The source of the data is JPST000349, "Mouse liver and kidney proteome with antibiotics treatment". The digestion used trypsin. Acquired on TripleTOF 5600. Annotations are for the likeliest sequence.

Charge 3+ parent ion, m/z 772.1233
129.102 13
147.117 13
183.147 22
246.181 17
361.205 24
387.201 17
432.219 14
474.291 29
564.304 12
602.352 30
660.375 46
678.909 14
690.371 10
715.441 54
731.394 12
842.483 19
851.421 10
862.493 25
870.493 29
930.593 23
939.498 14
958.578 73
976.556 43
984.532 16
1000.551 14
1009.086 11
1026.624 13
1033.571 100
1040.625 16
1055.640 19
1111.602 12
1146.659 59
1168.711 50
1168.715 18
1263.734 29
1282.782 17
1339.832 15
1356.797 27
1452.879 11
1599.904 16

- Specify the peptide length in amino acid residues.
  It contains 22 residues.

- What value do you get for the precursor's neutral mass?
  Computed: 2313.348 Da. Method: (m/z − 1.00728) × 3.

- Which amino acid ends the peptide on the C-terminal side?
  K (lysine).

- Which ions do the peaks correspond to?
  1033.571: y9, 958.578: b10, 1146.659: y10, 715.441: y6, 1168.711: b12, 976.556: y8, 602.352: y5, 474.291: y4, 1356.797: y12, 862.493: y7, 361.205: y3, 1055.640: b11, 246.181: y2, 1599.904: b16, 678.909: y12++, 129.102: y1-H2O, 1452.879: b15

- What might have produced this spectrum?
  GKLPPGPTPLPIIGNFLQIDVK (confident)

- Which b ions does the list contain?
  b10, b11, b12, b15 and b16.

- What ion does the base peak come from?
  It is y9 at m/z 1033.571: the last 9 residues (GNFLQIDVK), charge 1+.